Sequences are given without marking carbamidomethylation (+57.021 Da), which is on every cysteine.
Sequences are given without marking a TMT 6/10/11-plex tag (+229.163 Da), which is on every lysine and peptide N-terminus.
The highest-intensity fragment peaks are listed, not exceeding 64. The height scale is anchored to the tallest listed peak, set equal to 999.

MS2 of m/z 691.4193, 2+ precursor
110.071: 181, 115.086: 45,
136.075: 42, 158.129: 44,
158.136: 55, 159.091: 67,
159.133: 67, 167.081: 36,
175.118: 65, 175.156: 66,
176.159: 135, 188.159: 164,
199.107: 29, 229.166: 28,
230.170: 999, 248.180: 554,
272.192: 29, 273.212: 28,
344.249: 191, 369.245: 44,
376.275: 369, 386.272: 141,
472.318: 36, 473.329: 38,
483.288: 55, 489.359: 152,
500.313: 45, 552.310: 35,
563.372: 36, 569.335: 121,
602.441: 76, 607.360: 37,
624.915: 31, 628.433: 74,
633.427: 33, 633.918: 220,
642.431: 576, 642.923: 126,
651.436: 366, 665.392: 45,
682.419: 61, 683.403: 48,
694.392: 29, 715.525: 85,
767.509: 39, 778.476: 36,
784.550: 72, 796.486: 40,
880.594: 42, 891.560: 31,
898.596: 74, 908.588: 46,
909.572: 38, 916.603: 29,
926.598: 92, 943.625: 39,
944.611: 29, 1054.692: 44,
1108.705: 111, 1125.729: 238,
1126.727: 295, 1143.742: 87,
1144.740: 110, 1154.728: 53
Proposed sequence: RNS(ph)LILK (strong, 90%)
Mods: phosphorylation on S3
Formula: C53[13C]8H111N14[15N]2O17P
Calculated monoisotopic mass: 1380.8260 Da
Backbone bonds with an ion: 6 of 6
Order not fixed by the main ion series: none
Fragment matches:
m/z 230.170: tag ion
m/z 376.275: y(1)
m/z 386.272: b(1)
m/z 472.318: a(2)
m/z 483.288: b(2)-NH3
m/z 489.359: y(2)
m/z 500.313: b(2)
m/z 569.335: b(3)-H3PO4
m/z 602.441: y(3)
m/z 642.431: prec-H3PO4++
m/z 682.419: prec-H2O++
m/z 715.525: y(4)
m/z 784.550: y(5)-H3PO4
m/z 898.596: y(6)-H3PO4
m/z 908.588: b(6)-H3PO4

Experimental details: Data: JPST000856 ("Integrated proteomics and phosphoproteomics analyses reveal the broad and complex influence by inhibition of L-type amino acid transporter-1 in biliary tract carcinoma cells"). The sample was taken from Homo sapiens. Experimental condition: strain: KKU-213; material: biliary tract cancer cells; extract: IMAC phosphopeptide enrichment. Digestion enzyme: trypsin. Acquisition was done on Q Exactive.